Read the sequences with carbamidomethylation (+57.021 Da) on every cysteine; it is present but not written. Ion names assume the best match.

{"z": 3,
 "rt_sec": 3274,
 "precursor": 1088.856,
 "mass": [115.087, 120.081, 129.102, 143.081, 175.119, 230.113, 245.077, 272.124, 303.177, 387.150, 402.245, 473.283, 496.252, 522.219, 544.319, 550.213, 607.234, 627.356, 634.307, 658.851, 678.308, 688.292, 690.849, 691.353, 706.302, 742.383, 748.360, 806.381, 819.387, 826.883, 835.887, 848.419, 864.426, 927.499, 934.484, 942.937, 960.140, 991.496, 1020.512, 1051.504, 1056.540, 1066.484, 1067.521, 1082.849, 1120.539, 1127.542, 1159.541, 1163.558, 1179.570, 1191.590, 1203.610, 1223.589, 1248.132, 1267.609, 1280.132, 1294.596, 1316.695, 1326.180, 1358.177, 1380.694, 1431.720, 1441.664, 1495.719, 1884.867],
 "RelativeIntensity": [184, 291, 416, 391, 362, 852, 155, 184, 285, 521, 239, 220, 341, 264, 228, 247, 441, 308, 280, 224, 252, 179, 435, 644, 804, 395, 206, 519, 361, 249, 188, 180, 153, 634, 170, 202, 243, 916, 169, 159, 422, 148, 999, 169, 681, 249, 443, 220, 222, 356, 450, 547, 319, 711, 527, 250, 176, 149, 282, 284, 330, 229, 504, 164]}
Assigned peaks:
ion	m/z
a_2+	115.087
imm(F)	120.081
b_2+	143.081
y_1+	175.119
int. QT	230.113
int. ED	245.077
b_3+	272.124
y_2+	303.177
b_4+	387.150
y_3+	402.245
y_4+	473.283
y_9++	496.252
a_5+	522.219
y_5+	544.319
b_5+	550.213
b_6+	607.234
y_6-CH4SO+	627.356
y_11++	634.307
y_12-CH4SO++	658.851
a_7+	678.308
b_7-H2O+	688.292
y_12++	690.849
y_6+	691.353
b_7+	706.302
y_7-CH4SO+	742.383
y_13++	748.360
y_7+	806.381
b_8+	819.387
b_15-H2O++	826.883
b_15++	835.887
y_15++	848.419
y_9-CH4SO+	927.499
y_8+	934.484
b_17++	942.937
y_9+	991.496
y_18++	1051.504
y_10-CH4SO+	1056.540
precursor-CH4SO+++	1067.521
precursor-H2O+++	1082.849
y_10+	1120.539
y_20-CH4SO++	1127.542
y_20++	1159.541
b_11+	1163.558
y_21-CH4SO++	1191.590
y_11-CH4SO+	1203.610
y_21++	1223.589
y_22-CH4SO++	1248.132
y_11+	1267.609
y_22++	1280.132
b_12+	1294.596
y_12-CH4SO+	1316.695
y_24-CH4SO++	1326.180
y_24++	1358.177
y_12+	1380.694
y_13-CH4SO+	1431.720
b_13+	1441.664
y_13+	1495.719
b_17+	1884.867
Likeliest peptide: AAEDYGVIKTDMFQTVDLFEGKDM(+15.99)AAVQR
Certainty: very strong, 99%
Monoisotopic mass: 3263.5479 Da; Matched intensity: 94%; Protein match: Transgelin (TAGLN, Q01995); Neutral mass: 3263.546 Da; Order not fixed by the main ion series: T10-D11

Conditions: Organism of origin: Homo sapiens. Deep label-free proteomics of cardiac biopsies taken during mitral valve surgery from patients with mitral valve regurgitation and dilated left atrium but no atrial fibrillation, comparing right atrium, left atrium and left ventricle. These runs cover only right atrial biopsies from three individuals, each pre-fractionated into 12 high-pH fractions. Experimental condition: material: right atrium biopsy; clinical group: mitral valve regurgitation; fraction: 1. Digestion was done with trypsin. These are HCD spectra acquired on Q Exactive.